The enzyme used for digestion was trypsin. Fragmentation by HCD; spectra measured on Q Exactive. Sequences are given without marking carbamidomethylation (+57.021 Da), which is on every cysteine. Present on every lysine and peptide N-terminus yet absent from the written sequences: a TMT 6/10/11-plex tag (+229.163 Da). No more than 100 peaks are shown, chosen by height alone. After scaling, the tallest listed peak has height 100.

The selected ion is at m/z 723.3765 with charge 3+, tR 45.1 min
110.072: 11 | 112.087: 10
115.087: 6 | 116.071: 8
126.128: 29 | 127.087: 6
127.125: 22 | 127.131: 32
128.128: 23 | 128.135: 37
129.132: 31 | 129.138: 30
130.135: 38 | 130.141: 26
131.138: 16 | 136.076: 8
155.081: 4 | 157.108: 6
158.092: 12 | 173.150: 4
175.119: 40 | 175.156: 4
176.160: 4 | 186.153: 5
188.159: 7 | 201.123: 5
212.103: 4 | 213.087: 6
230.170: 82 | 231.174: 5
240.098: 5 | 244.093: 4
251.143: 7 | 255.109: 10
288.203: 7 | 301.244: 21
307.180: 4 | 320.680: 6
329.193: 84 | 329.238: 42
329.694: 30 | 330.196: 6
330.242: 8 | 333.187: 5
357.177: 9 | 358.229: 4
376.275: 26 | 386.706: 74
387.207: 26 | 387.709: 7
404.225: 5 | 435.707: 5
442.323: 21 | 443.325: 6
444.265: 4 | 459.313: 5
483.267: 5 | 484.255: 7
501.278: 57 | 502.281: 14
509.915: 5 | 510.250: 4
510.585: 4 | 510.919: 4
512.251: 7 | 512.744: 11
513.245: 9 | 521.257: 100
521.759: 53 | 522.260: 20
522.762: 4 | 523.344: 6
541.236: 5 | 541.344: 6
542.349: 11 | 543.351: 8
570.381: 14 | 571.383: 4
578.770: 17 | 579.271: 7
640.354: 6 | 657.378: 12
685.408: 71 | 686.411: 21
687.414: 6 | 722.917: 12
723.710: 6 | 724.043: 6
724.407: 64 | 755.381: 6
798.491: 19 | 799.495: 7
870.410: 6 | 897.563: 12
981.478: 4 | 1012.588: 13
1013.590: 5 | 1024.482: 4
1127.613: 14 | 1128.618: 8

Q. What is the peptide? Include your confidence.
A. VLQDLVN[Deamidated]DGPDDRPAGTR
Probability: 99%

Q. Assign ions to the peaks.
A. 112.087 = imm(R-NH3) | 126.128 = reporter ion | 127.087 = GP-CO internal | 127.125 = reporter ion | 127.131 = reporter ion | 128.128 = reporter ion | 128.135 = reporter ion | 129.132 = reporter ion | 129.138 = reporter ion | 130.135 = reporter ion | 130.141 = reporter ion | 131.138 = reporter ion | 155.081 = GP internal | 157.108 = y_1-H2O | 158.092 = y_1-NH3 | 175.119 = y_1 | 213.087 = PD internal | 230.170 = cleaved tag | 231.174 = cleaved tag M+1 | 244.093 = QD internal | 251.143 = y_5 2+ | 301.244 = a_1 | 320.680 = y_6-NH3 2+ | 329.193 = y_6 2+ | 329.238 = b_1 | 329.694 = y_6 2+ M+1 | 330.196 = y_6 2+ M+2 | 330.242 = b_1 M+1 | 333.187 = y_3 | 357.177 = LQD internal | 386.706 = y_7 2+ | 387.207 = y_7 2+ M+1 | 387.709 = y_7 2+ M+2 | 404.225 = y_4 | 435.707 = y_8-NH3 2+ | 442.323 = b_2 | 443.325 = b_2 M+1 | 483.267 = y_5-H2O | 484.255 = y_5-NH3 | 501.278 = y_5 | 502.281 = y_5 M+1 | 512.251 = y_10-H2O 2+ | 512.744 = y_10-NH3 2+ | 513.245 = y_10-NH3 2+ M+1 | 521.257 = y_10 2+ | 521.759 = y_10 2+ M+1 | 522.260 = y_10 2+ M+2 | 522.762 = y_10 2+ M+3 | 570.381 = b_3 | 571.383 = b_3 M+1 | 578.770 = y_11 2+ | 579.271 = y_11 2+ M+1 | 640.354 = y_6-NH3 | 657.378 = y_6 | 685.408 = b_4 | 686.411 = b_4 M+1 | 687.414 = b_4 M+2 | 755.381 = y_7-NH3 | 798.491 = b_5 | 799.495 = b_5 M+1 | 870.410 = y_8-NH3 | 897.563 = b_6 | 1012.588 = b_7 | 1013.590 = b_7 M+1 | 1024.482 = y_10-NH3 | 1127.613 = b_8 | 1128.618 = b_8 M+1

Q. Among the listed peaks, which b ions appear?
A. b1, b2, b3, b4, b5, b6, b7 and b8.

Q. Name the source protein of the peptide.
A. PDZ and LIM domain protein 3 (Pdlim3, O70209), residues 207 to 224.